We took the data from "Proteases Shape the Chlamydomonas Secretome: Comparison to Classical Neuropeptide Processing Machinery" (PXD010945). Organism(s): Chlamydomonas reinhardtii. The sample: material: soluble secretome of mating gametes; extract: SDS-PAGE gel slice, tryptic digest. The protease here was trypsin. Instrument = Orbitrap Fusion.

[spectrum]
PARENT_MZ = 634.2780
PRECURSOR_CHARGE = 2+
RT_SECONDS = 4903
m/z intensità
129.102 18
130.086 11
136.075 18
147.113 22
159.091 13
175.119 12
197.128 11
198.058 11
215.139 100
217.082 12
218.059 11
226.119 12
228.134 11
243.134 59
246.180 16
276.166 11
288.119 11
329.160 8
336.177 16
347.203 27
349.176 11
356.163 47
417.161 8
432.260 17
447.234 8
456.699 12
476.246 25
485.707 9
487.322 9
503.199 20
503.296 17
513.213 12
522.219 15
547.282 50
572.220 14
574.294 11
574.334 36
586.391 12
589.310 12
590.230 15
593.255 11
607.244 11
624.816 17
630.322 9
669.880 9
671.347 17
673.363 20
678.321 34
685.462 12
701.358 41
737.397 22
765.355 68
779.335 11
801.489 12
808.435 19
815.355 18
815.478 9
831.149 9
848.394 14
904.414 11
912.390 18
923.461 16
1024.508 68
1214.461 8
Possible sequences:
1. [Gln->pyro-Glu]-QLMM[Oxidation]SMAEATR, probability 0.99
Modified residues: cyclisation to pyroglutamate on the N-terminus and oxidation on M4
Molecular formula: C50H86N14O18S3
Calculated mass: 1266.5407 Da
Mass error: +0.6 ppm
Matched intensity: 32%
Backbone bonds with an ion: 9 of 10
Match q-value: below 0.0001
Measured neutral mass: 1266.541 Da
Order not shown by the fragments: Q1-L2
Fragment assignments: y1 (175.119); a2 (197.128); y2 (276.166); y3 (347.203); b3 (356.163); y8^2 (456.699); y4 (476.246); b4 (503.199); y9-H2O^2 (513.213); y9^2 (522.219); y5 (547.282); b5-H2O (572.220); b5 (590.230); y6 (678.321); y7 (765.355); y8-CH4SO (848.394); y8 (912.390)